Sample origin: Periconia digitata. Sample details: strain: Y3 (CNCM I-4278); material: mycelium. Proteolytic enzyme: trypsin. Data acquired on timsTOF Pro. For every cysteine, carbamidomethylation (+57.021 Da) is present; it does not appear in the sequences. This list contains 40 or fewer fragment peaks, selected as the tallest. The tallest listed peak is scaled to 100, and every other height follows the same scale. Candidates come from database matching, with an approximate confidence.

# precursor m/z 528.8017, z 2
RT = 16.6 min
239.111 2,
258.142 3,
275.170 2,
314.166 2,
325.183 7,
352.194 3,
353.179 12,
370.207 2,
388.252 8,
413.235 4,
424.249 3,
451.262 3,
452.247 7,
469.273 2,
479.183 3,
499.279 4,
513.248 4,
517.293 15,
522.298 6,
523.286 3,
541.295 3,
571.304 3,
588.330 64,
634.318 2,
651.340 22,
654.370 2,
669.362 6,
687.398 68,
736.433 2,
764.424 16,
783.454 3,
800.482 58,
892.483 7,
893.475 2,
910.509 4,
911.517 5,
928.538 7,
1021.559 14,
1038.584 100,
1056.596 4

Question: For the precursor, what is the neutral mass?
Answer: M = (m/z − 1.00728) × 2 = 1055.589 Da.

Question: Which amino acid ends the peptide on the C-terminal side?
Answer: It is lysine (K).

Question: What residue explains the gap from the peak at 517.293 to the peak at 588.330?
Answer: The distance between the peaks is 71.037, which fits the residue mass of alanine (A), 71.037.

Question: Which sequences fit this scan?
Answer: QQIVAELQK
Reliability: 0.99

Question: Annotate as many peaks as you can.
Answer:
  239.111 b2-H2O
  258.142 y2-NH3
  275.170 y2
  314.166 int. AEL
  352.194 b3-H2O
  353.179 b3-NH3
  370.207 b3
  388.252 y3
  413.235 int. IVAE
  451.262 b4-H2O
  452.247 b4-NH3
  469.273 b4
  499.279 y4-H2O
  517.293 y4
  522.298 b5-H2O
  523.286 b5-NH3
  571.304 y5-NH3
  588.330 y5
  651.340 b6-H2O
  687.398 y6
  764.424 b7-H2O
  783.454 y7-NH3
  800.482 y7
  892.483 b8-H2O
  911.517 y8-NH3
  928.538 y8
  1056.596 p

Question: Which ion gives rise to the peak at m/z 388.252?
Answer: The signal at m/z 388.252 is annotated y3: the last 3 residues (LQK), charge 1+.

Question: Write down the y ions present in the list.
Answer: y2, y3, y4, y5, y6, y7 and y8.

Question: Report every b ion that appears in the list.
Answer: b3 and b4.